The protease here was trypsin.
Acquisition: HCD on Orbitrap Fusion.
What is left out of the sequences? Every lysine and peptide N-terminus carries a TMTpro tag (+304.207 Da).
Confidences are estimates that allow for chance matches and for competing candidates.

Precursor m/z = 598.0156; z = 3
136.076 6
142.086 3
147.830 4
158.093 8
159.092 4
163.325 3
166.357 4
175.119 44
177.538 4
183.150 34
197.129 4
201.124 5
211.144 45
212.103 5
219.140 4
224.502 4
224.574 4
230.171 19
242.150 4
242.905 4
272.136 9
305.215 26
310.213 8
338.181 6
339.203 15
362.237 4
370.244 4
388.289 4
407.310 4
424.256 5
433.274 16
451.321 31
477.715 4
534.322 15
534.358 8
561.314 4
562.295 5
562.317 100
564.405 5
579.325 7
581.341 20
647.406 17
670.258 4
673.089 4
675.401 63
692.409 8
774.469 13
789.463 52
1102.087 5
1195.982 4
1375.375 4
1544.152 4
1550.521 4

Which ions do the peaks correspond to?
Y immonium at 136.076, y1-NH3 at 158.093, y1 at 175.119, int(PL-CO) at 183.150, int(PL) at 211.144, int(LQ) at 242.150, tag ion at 305.215, y2 at 338.181, int(PLQ) at 339.203, b1 at 362.237, b2 at 433.274, a3 at 534.322, y4-H2O at 561.314, y4-NH3 at 562.295, b3 at 562.317, y4 at 579.325, a4 at 647.406, b4 at 675.401, y5 at 692.409, b5 at 774.469, y6 at 789.463

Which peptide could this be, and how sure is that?
GAELVQTPLQLYR
Posterior probability: 99%